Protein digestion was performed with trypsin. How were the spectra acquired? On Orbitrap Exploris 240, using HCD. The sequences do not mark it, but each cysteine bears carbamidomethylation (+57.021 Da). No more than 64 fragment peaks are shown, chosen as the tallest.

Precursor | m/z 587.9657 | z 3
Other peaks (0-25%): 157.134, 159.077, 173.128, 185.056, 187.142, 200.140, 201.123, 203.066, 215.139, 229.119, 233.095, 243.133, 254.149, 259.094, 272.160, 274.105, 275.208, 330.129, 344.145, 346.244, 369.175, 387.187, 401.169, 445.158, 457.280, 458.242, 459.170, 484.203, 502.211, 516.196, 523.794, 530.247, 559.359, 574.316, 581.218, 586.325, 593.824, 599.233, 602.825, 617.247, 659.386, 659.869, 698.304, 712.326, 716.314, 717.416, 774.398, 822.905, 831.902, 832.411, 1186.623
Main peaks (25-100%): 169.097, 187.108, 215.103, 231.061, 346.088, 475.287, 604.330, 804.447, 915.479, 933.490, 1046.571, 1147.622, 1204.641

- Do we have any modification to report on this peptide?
  No modification to report.

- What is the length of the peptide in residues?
  A total of 16 residues.

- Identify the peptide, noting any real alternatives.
    VDDDLGTIESLEEAKK - near certain, 99%

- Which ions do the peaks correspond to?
  159.077: int GT; 173.128: int SL-CO; 187.108: a2; 187.142: int TI-CO; 200.140: int AK; 201.123: int SL; 203.066: int DD-CO; 215.103: b2; 215.139: int TI; 229.119: int DL; 231.061: int DD; 243.133: int IE; 254.149: int LGT-H2O; 259.094: int EE; 272.160: int LGT; 275.208: y2; 330.129: b3; 344.145: int DDL; 346.088: int DDD; 346.244: y3; 387.187: int DLGT; 401.169: int DDLG; 445.158: b4; 457.280: y4-H2O; 458.242: y8-H2O(2+); 459.170: int DDDL; 475.287: y4; 523.794: y9(2+); 574.316: y10(2+); 586.325: y5-H2O; 593.824: y11-H2O(2+); 602.825: y11(2+); 604.330: y5; 698.304: b7-H2O; 716.314: b7; 717.416: y6; 774.398: y14(2+); 804.447: y7; 822.905: y15-H2O(2+); 831.902: y15(2+); 832.411: y15(2+)+i; 915.479: y8-H2O; 933.490: y8; 1046.571: y9; 1147.622: y10; 1186.623: y11-H2O; 1204.641: y11

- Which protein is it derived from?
  Myosin-10 (MYH10, P35580), residues 1380 to 1395.

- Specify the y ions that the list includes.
  y2, y3, y4, y5, y6, y7, y8, y9, y10, y11, y14 and y15.

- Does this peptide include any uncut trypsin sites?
  Missed sites: 1, after K15.